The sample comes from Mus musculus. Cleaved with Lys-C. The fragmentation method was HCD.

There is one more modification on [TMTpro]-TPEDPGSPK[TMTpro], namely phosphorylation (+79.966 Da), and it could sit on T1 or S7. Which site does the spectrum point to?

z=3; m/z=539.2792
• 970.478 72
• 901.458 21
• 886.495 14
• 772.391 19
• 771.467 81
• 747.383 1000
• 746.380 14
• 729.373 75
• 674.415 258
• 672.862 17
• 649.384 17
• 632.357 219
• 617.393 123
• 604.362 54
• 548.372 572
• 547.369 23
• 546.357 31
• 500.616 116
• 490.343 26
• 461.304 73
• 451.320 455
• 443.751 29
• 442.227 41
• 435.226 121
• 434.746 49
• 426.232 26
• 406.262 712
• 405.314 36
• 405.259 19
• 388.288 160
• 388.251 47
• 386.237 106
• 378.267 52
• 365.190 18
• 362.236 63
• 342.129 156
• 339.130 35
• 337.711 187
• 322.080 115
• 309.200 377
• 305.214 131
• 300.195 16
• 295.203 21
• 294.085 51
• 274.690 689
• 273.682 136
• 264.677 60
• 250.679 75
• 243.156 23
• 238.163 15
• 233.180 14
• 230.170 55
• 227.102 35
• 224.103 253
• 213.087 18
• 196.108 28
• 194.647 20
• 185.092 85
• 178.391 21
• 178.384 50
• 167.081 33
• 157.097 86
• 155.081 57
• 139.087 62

b1 at 406.262, b3 at 632.357 and b4 at 747.383 will fit S7 but will not fit T1. Answer: S7 ([TMTpro]-TPEDPGS[Phospho]PK[TMTpro]).

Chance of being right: 99%
Peaks accounted for: y1 (451.320), y2 (548.372), y2^2 (274.690), y4 (772.391), y5^2 (435.226), b1 (406.262), b3 (632.357), b4 (747.383), b6 (901.458), y3-H3PO4 (617.393), y3-H3PO4^2 (309.200), y4-H3PO4 (674.415), y4-H3PO4^2 (337.711), y5-H3PO4 (771.467), y5-H3PO4^2 (386.237), y6-H3PO4 (886.495), y6-H3PO4^2 (443.751), b4-H2O (729.373), b7-H3PO4 (970.478), a1 (378.267), a3 (604.362), int(PG) (155.081), int(DP-CO) (185.092), int(DP) (213.087), int(PE) (227.102), int(PGS[Phospho]) (322.080), int(PED) (342.129), tag ion (305.214)